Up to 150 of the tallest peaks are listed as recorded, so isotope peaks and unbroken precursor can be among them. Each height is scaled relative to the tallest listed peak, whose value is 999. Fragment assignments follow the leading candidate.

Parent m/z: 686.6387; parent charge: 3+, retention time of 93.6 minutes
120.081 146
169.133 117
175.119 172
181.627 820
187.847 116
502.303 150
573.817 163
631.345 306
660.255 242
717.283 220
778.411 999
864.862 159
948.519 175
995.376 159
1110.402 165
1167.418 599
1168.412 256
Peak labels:
175.119 → y1 +R
502.303 → y4 +DLV
631.345 → y5 +E
778.411 → y6 +F
948.519 → y8 +GI
660.255 → b6
717.283 → b7 +G
995.376 → b9 +YD
1110.402 → b10 +D
1167.418 → b11 +G
120.081 → imm F
1168.412 → b11 isotope
Best match: SDRGEDGYDDGIFEDLVR
ID confidence: 99%
Modifications: none
Calculated mass: 2056.8974 Da
Mass error: -1.5 ppm

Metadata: Organism: Arabidopsis thaliana. The sample: genotype: DCS3 overexpression (HA tag); treatment: immunoprecipitation bait DCS3 (HA tag). Protease for the digest: trypsin. Acquisition details: instrument Orbitrap Fusion, fragmentation HCD.